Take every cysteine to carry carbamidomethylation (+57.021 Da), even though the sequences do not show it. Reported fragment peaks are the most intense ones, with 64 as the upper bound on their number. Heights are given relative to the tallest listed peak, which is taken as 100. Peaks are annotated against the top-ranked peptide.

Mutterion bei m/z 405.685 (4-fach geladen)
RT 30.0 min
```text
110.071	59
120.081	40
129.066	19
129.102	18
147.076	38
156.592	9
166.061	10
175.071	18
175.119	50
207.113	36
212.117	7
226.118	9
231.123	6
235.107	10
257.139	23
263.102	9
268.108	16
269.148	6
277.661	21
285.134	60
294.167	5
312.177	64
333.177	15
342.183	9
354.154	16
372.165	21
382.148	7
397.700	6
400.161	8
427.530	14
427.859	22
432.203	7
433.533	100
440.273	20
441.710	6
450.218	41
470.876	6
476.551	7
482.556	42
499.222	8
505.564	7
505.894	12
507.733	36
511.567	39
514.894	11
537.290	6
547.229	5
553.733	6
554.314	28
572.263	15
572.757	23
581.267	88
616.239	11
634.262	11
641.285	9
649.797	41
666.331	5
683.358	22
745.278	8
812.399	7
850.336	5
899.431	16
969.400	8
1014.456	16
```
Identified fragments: y1 +R at 175.119, y2 +H at 312.177, y2²⁺ at 156.592, y3 +K at 440.273, y4 +N at 554.314, y4²⁺ at 277.661, y5 +E at 683.358, y5²⁺ at 342.183, y6 +E at 812.399, y7 +S at 899.431, y7²⁺ at 450.218, y8 +D at 1014.456, y8²⁺ at 507.733, y9²⁺ +F at 581.267, y10²⁺ +H at 649.797, y10³⁺ at 433.533, y11³⁺ +F at 482.556, y12³⁺ +S at 511.567, b2 +SS at 175.071, y2-H2O at 294.167, y4-NH3 at 537.290, y4-NH3²⁺ at 269.148, y5-NH3 at 666.331, y5-H2O²⁺ at 333.177, y6-H2O²⁺ at 397.700, y7-NH3²⁺ at 441.710, y8-NH3²⁺ at 499.222, y9-H2O²⁺ at 572.263, y9-NH3²⁺ at 572.757, y10-NH3²⁺ at 641.285, a2 at 147.076, internal-SF-CO at 207.113, internal-SF at 235.107, internal-FH-CO at 257.139, internal-FD at 263.102, internal-FH at 285.134, internal-SFH-H2O at 354.154, internal-SFH at 372.165, internal-HFD at 400.161, internal-FHF at 432.203, internal-FHFD at 547.229, imm. H at 110.071, imm. F at 120.081
Top hit: SSFHFDSEENKHR (0.99)
Formula: C69H98N22O24
Monoisotopic mass: 1618.7124 Da
Matched intensity: 83%
Bond coverage: 12 of 12
Protein match: Transmembrane 4 L6 family member 20 (TM4SF20, Q53R12)
Observed mass: 1618.711 Da
Order taken from the database: none

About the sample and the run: The biological material was derived from Homo sapiens. Frag. method: HCD.